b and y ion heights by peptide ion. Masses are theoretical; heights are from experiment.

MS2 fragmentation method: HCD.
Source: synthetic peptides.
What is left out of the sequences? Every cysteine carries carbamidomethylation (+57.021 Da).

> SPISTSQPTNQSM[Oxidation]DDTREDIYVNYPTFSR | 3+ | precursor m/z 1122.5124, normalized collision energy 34
{175.119, 22%} "y1";
{185.092, 83%} "b2";
{262.151, 6%} "y2";
{298.176, 70%} "b3";
{385.208, 34%} "b4";
{486.256, 8%} "b5";
{573.288, 5%} "b6";
{607.320, 38%} "y5";
{701.346, 14%} "b7";
{770.383, 15%} "y6";
{830.410, 10%} "y13++";
{880.934, 100%} "y14++";
{884.426, 28%} "y7";
{938.447, 32%} "y15++";
{983.495, 15%} "y8";
{1069.478, 4%} "y17++";
{1112.994, 16%} "y18++";
{1146.558, 23%} "y9";
{1177.024, 4%} "y19++";
{1234.045, 8%} "y20++";
{1259.642, 48%} "y10";
{1284.569, 9%} "y21++";
{1333.095, 93%} "y22++";
{1374.669, 8%} "y11";
{1397.125, 5%} "y23++";
{1440.641, 19%} "y24++";
{1491.165, 10%} "y25++";
{1534.681, 26%} "y26++";
{1639.749, 8%} "y28++";
{1760.860, 15%} "y14";
{1875.887, 7%} "y15"

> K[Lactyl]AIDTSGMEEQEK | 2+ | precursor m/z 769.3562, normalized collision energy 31
{147.113, 30%} "y1";
{272.160, 100%} "b2";
{276.155, 9%} "y2";
{385.245, 56%} "b3";
{404.214, 14%} "y3";
{500.271, 22%} "b4";
{533.257, 18%} "y4";
{633.780, 1%} "y11++";
{662.299, 15%} "y5";
{745.373, 2%} "b7";
{793.340, 2%} "y6";
{850.361, 19%} "y7";
{876.413, 1%} "b8";
{937.393, 23%} "y8";
{1038.441, 42%} "y9";
{1134.498, 1%} "b10";
{1153.468, 56%} "y10";
{1266.552, 38%} "y11";
{1337.589, 7%} "y12";
{1391.599, 1%} "b12"

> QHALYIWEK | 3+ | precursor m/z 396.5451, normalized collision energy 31
{147.113, 98%} "y1";
{231.621, 1%} "y3++";
{266.125, 20%} "b2";
{276.155, 33%} "y2";
{337.162, 51%} "b3";
{450.246, 36%} "b4";
{456.740, 13%} "b7++";
{462.235, 100%} "y3";
{575.319, 27%} "y4";
{613.309, 37%} "b5";
{726.393, 1%} "b6";
{738.382, 7%} "y5";
{851.466, 1%} "y6"

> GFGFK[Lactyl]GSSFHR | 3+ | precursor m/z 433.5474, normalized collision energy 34
{175.119, 55%} "y1";
{205.097, 26%} "b2";
{262.119, 6%} "b3";
{273.643, 3%} "y4++";
{312.178, 19%} "y2";
{345.670, 4%} "y6++";
{445.728, 16%} "y7++";
{459.246, 13%} "y3";
{546.278, 17%} "y4";
{633.310, 22%} "y5";
{690.332, 100%} "y6";
{890.448, 33%} "y7"

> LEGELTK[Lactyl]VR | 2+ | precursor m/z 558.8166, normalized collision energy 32
{175.119, 20%} "y1";
{243.134, 40%} "b2";
{274.187, 8%} "y2";
{300.155, 15%} "b3";
{344.721, 2%} "y5++";
{429.198, 10%} "b4";
{474.303, 11%} "y3";
{502.275, 1%} "y8++";
{542.282, 4%} "b5";
{575.351, 29%} "y4";
{643.330, 1%} "b6";
{688.435, 26%} "y5";
{817.478, 11%} "y6";
{874.499, 100%} "y7";
{1003.542, 24%} "y8"